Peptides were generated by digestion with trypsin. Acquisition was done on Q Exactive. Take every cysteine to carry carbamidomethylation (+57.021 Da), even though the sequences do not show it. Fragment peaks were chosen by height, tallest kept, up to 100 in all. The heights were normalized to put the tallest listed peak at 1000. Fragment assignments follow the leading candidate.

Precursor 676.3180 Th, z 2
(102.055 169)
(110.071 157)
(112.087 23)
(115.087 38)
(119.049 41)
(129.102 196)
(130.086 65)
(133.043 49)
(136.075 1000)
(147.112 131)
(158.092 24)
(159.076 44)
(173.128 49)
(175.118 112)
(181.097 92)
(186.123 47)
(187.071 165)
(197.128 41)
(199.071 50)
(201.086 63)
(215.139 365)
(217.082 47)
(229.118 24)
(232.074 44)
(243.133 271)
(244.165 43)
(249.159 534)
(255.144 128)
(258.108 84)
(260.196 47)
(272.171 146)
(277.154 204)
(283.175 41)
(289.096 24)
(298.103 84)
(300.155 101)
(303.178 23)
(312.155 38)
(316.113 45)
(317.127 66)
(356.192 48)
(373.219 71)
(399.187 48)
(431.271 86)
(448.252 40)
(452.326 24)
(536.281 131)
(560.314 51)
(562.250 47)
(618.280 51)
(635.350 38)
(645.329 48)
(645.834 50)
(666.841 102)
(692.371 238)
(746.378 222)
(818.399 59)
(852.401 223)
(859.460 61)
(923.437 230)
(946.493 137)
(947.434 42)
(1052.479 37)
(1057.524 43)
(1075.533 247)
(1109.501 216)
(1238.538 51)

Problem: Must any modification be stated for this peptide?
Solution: No reportable modification.

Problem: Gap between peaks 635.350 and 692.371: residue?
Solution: Subtraction gives 57.021, which matches the residue mass of glycine (G) (57.021).

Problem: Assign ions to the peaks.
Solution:
* 102.055 = immonium E
* 112.087 = immonium R-NH3
* 133.043 = immonium C(cam)
* 136.075 = immonium Y
* 158.092 = y1-NH3
* 159.076 = internal EG-CO
* 175.118 = y1
* 187.071 = internal EG
* 201.086 = internal EA
* 215.139 = a2
* 232.074 = internal AC
* 243.133 = b2
* 255.144 = y2-NH3
* 258.108 = internal GEA
* 272.171 = y2
* 289.096 = internal ACG
* 298.103 = internal EGE-H2O
* 300.155 = b3
* 316.113 = internal EGE
* 317.127 = internal CGV
* 356.192 = y3-NH3
* 373.219 = y3
* 536.281 = y4
* 635.350 = y5
* 692.371 = y6
* 852.401 = y7
* 923.437 = y8
* 1052.479 = y9
* 1109.501 = y10
* 1238.538 = y11

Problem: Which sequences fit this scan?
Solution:
  LEGEACGVYTPR, probability 99%